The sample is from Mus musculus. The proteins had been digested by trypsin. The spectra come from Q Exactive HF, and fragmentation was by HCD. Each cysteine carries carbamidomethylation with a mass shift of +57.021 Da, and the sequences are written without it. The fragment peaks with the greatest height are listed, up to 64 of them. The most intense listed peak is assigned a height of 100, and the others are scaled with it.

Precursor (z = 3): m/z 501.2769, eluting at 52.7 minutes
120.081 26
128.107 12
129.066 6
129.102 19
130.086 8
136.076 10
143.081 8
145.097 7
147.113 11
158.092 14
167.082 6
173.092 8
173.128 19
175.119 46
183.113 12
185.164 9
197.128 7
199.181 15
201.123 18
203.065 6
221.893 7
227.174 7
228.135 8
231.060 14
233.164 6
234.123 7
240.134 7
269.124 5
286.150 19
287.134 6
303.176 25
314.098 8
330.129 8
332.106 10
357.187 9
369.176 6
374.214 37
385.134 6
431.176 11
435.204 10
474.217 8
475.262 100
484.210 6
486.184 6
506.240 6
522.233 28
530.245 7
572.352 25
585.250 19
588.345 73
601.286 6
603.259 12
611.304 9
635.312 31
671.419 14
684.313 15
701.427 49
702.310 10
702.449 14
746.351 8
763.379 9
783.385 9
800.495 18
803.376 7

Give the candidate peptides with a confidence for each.
VTAN[Deamidated]SEVVIITAGAR
Conf.: 0.95

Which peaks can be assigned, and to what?
475.26 is y5, 588.35 is y6, 701.43 is y7, 175.12 is y1, 374.21 is y4, 303.18 is y3, 286.15 is y3-NH3, 173.13 is a2, 585.25 is b6-H2O, 201.12 is b2, 800.50 is y8, 199.18 is II-CO internal, 684.31 is b7-H2O, 158.09 is y1-NH3, 183.11 is b2-H2O, 603.26 is b6, 431.18 is N[Deamidated]SEV internal, 332.11 is N[Deamidated]SE internal, 357.19 is y4-NH3, 783.39 is b8-H2O, 314.10 is N[Deamidated]SE-H2O internal, 173.09 is TA internal, 474.22 is b5, 227.17 is II internal, 145.10 is TA-CO internal, 129.07 is AG internal, 369.18 is b4-H2O, 203.07 is N[Deamidated]S internal

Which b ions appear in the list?
b2, b5 and b6.